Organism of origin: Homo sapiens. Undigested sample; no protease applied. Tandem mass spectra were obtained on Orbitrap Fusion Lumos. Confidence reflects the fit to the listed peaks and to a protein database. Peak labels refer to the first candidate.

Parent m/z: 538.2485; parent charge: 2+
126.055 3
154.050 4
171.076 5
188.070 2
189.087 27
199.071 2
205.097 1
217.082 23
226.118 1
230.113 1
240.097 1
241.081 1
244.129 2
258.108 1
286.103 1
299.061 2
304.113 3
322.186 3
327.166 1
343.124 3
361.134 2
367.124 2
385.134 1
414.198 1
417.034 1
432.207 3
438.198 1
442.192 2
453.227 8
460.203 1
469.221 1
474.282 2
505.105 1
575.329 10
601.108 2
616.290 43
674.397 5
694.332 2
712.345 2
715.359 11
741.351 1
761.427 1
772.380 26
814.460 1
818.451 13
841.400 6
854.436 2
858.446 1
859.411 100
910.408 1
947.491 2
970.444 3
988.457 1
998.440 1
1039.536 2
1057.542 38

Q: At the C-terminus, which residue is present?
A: Phenylalanine (F)

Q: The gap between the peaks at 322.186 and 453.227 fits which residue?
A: Delta = 131.041; match: methionine (M) (residue mass 131.040).

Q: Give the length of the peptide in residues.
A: It has 9 residues.

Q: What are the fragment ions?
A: 189.087 is a2 | 199.071 is b2-H2O | 217.082 is b2 | 226.118 is internal-SGV-H2O | 244.129 is internal-SGV | 286.103 is b3-H2O | 304.113 is b3 | 322.186 is y2 | 343.124 is b4-H2O | 361.134 is b4 | 432.207 is a5 | 442.192 is b5-H2O | 453.227 is y3 | 460.203 is b5 | 616.290 is y4 | 715.359 is y5 | 772.380 is y6 | 841.400 is y7-H2O | 859.411 is y7 | 910.408 is b8 | 970.444 is y8-H2O | 988.457 is y8

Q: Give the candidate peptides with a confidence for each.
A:
1) SESGVYMRF (prob. 99%)
Likely co-fragmented peptide: QEGSVTRLW, 2+, precursor 538.28. Ions: 205.097 is y1 | 258.108 is b2 | 474.282 is y3 | 575.329 is y4 | 674.397 is y5 | 761.427 is y6 | 818.451 is y7 | 947.491 is y8